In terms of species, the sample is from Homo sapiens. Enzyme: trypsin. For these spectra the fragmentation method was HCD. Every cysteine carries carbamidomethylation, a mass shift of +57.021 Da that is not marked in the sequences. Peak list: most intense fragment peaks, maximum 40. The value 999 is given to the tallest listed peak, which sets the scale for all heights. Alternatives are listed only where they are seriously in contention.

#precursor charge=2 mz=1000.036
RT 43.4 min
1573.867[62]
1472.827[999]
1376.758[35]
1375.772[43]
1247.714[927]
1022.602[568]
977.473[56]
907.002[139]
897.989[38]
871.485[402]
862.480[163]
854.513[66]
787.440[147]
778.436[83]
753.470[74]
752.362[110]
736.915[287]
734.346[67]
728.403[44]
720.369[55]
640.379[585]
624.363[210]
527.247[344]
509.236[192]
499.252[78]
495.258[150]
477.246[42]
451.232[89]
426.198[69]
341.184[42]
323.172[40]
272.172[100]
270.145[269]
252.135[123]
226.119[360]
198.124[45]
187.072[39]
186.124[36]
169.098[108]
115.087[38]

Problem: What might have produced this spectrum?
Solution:
  N[+0.9840]AAPATPQPQPATIPASLPR: high, 99%

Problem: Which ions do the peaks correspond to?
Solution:
m/z 169.098: int(AP)
m/z 187.072: b_2
m/z 198.124: int(PQ-28)
m/z 226.119: int(PQ)
m/z 252.135: int(PAT-18)
m/z 270.145: int(PAT)
m/z 272.172: y_2
m/z 323.172: int(PQP)
m/z 341.184: int(APAT)
m/z 426.198: b_5
m/z 451.232: int(PQPQ)
m/z 495.258: int(PATPQ)
m/z 499.252: a_6
m/z 509.236: b_6-18
m/z 527.247: b_6
m/z 624.363: y_12^2+
m/z 640.379: y_6
m/z 728.403: y_14-17^2+
m/z 734.346: b_8-18
m/z 736.915: y_14^2+
m/z 752.362: b_8
m/z 753.470: y_7
m/z 778.436: y_15-18^2+
m/z 787.440: y_15^2+
m/z 854.513: y_8
m/z 862.480: y_17-18^2+
m/z 871.485: y_17^2+
m/z 907.002: y_18^2+
m/z 977.473: b_10
m/z 1022.602: y_10
m/z 1247.714: y_12
m/z 1375.772: y_13
m/z 1472.827: y_14
m/z 1573.867: y_15

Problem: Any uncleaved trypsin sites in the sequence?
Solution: None present.

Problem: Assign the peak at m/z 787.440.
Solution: The m/z 787.440 peak is y_15^2+, meaning the last 15 residues (TPQPQPATIPASLPR), charge 2+.